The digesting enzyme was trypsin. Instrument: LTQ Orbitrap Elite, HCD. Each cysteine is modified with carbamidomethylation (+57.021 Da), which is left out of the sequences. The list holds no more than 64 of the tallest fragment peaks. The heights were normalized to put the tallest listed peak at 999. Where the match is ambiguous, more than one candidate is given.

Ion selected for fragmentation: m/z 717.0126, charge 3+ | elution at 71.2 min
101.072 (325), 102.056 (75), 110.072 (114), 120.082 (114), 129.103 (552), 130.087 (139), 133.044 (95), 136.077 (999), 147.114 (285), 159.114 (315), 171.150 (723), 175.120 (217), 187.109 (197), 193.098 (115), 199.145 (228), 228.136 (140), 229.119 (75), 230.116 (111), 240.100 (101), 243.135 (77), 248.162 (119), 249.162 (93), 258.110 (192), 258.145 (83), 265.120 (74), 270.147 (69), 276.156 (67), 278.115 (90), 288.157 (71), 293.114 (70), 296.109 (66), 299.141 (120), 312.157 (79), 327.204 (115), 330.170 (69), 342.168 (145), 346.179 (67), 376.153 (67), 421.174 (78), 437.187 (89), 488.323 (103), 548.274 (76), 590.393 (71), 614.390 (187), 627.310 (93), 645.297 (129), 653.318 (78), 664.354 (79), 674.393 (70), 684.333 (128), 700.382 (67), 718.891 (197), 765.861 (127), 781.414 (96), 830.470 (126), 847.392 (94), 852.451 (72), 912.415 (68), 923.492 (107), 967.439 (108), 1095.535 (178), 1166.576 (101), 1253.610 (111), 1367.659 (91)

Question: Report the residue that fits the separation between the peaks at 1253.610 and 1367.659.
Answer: A difference of 114.049 is observed; it matches asparagine (N), residue mass 114.043.

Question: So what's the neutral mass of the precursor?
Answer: 2148.016 Da, found by subtracting 1.00728 from the m/z and multiplying the difference by 3.

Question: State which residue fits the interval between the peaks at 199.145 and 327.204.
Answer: Here the gap is 128.059, a match for glutamine (Q) with its residue mass of 128.059.

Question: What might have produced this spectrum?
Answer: VVQEYYNSAGDAAKEEFTK
Probability correct: 99%

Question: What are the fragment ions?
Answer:
Q immonium 101.072
E immonium 102.056
F immonium 120.082
y1-18 129.103
y1-17 130.087
Y immonium 136.077
y1 147.114
a2 171.150
b2 199.145
int(VQ) 228.136
int(QE-28) 230.116
int(QE-18) 240.100
y2 248.162
int(QE) 258.110
int(KE) 258.145
int(EY-28) 265.120
int(YN) 278.115
int(EY) 293.114
b3 327.204
int(QEY) 421.174
y10^2+ 548.274
y12^2+ 627.310
y5 653.318
y13^2+ 684.333
y14^2+ 765.861
y6 781.414
y15^2+ 847.392
y7 852.451
y8 923.492
y17-17^2+ 967.439
y10 1095.535
y11 1166.576
y12 1253.610
y13 1367.659